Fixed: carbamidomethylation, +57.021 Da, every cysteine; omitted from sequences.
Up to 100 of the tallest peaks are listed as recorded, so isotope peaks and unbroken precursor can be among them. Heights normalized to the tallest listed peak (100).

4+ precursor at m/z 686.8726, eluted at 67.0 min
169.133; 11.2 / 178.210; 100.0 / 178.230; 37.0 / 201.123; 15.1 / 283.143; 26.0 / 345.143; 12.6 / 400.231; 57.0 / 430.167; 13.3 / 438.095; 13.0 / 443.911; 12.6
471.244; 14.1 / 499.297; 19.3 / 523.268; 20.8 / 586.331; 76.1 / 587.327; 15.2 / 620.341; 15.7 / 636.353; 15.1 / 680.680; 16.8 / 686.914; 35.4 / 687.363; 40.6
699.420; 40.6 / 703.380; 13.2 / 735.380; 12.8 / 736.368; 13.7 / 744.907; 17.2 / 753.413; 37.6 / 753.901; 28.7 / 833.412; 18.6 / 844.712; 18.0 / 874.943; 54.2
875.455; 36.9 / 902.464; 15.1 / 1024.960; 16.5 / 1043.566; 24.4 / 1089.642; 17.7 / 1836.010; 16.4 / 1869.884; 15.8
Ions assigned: 345.143 [int(TEN)] | 400.231 [y3] | 499.297 [y4] | 586.331 [y5] | 620.341 [y11^2+] | 699.420 [y6] | 744.907 [b13-NH3^2+] | 753.413 [b13^2+] | 1043.566 [y9]
What it could be:
1. AK[+114.0429]AAIHQILTENTPVSEQLSVPQR (90%)
Chemical formula: C118H198N36O39 | Calculated monoisotopic mass: 2743.4617 Da | Mass error: -0.1 ppm | Cleavages seen: 6 of 23 | Protein: Tudor and KH domain-containing protein (TDRKH, Q9Y2W6) | Position in protein: 111-134 | Stretches of unproven order: A1-T13, P14-V15, S16-Q18, P22-R24

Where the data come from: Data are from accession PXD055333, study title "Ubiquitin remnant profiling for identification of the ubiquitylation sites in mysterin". Taxon: Homo sapiens. Recorded for this sample: strain: HEK293T; material: cells; genotype: mysterin wild type overexpression; extract: K-ε-GG ubiquitin remnant peptide enrichment. Digestion: trypsin. Tandem mass spectra were obtained on Orbitrap Fusion Lumos by means of HCD fragmentation.